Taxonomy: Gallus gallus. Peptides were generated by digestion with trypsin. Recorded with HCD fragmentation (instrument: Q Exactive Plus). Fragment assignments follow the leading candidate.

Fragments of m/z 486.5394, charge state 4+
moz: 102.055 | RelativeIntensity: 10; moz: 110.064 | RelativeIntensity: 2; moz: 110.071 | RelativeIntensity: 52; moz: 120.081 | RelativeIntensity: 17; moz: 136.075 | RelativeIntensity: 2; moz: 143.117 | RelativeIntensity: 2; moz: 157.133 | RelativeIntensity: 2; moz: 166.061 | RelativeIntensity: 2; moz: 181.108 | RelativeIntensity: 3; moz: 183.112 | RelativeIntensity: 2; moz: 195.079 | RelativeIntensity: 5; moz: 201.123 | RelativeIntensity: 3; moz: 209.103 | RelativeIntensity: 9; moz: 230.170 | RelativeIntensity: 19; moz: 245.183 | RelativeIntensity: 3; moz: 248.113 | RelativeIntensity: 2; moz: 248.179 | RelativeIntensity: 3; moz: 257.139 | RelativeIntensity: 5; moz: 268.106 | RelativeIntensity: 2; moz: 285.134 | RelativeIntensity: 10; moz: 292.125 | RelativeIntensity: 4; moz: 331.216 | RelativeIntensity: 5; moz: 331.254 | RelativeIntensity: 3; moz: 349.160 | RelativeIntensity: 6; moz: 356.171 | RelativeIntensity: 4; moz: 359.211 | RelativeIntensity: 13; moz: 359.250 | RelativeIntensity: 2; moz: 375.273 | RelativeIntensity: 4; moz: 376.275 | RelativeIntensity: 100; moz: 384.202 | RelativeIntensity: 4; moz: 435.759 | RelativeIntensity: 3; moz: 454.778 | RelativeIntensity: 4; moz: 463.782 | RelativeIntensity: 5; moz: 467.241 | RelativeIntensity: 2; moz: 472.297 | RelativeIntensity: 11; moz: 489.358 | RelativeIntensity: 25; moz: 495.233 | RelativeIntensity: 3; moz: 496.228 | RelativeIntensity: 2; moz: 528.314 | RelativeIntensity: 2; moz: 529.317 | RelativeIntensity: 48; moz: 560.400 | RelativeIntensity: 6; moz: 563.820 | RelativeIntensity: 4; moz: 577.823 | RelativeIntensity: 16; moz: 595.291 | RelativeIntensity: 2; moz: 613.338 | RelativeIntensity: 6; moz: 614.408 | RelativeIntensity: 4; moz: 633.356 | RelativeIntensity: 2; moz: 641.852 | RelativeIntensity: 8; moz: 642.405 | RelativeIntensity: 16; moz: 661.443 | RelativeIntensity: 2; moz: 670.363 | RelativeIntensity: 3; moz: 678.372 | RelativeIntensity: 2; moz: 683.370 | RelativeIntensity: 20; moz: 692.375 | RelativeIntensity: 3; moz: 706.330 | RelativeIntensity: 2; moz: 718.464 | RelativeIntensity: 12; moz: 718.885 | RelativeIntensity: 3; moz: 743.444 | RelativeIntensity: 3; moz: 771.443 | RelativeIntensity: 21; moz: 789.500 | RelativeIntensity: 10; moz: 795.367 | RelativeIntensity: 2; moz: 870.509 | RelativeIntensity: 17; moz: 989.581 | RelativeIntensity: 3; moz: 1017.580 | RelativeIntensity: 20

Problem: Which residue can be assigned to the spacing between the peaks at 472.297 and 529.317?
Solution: Measured gap 57.020 versus residue mass 57.021: a match to glycine (G).

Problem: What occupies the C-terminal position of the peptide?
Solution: Lysine, K.

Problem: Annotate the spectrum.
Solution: y1 376.275, y2 489.358, y2++ 245.183, y3 560.400, y4 661.443, y5 718.464, y6 789.500, y7++ 463.782, b1 359.211, b2 472.297, b3 529.317, b4 642.405, b5 771.443, b6 870.509, b7 1017.580, b8++ 577.823, b9++ 613.338, b10++ 641.852, b11++ 692.375, y1-NH3 359.250, y7-H2O++ 454.778, y8-H2O++ 528.314, b11-H2O++ 683.370, b12-H2O++ 718.885, a1 331.216, a4 614.408, a5 743.444, a7 989.581, internal HA-CO 181.108, internal HA 209.103, internal FH-CO 257.139, internal FH 285.134, internal FHA 356.171, internal VFH 384.202, immonium E 102.055, immonium H 110.071, immonium F 120.081, whole tag 230.170

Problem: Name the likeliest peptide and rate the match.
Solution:
1. [+229.1629]-ELGLEVFHAGTALK[+229.1629]	0.99

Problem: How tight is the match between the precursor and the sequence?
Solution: Taking 486.5396 as the calculated m/z, the error equals -0.4 ppm.